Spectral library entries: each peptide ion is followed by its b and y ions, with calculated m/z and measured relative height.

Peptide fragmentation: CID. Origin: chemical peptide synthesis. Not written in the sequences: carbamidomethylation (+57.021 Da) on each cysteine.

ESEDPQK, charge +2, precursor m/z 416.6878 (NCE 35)
372.224 -> 999 y3 | 487.251 -> 420 y4 | 147.113 -> 210 y1 | 461.151 -> 100 b4 | 616.294 -> 80 y5 | 275.171 -> 40 y2
686.263 -> 40 b6 | 217.082 -> 30 b2 | 346.124 -> 20 b3 | 558.204 -> 20 b5 | 703.326 -> 20 y6 | 244.129 -> 10 y4²⁺
352.167 -> 10 y6²⁺

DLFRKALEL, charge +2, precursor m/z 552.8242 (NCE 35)
495.311 -> 999 y8²⁺ | 487.277 -> 786 b8²⁺ | 844.504 -> 573 b7 | 438.769 -> 400 y7²⁺ | 731.420 -> 280 b6 | 660.383 -> 200 b5
729.462 -> 146 y6 | 876.530 -> 146 y7 | 229.118 -> 133 b2 | 422.756 -> 133 b7²⁺ | 532.288 -> 133 b4 | 261.145 -> 67 y2
573.361 -> 67 y5 | 973.547 -> 53 b8 | 365.235 -> 40 y6²⁺ | 366.214 -> 40 b6²⁺ | 374.229 -> 40 y3 | 376.187 -> 27 b3

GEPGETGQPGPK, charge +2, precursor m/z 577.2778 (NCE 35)
484.246 -> 999 y10²⁺ | 398.240 -> 30 y4 | 684.367 -> 30 y7 | 470.188 -> 20 b5 | 756.316 -> 20 b8 | 967.484 -> 20 y10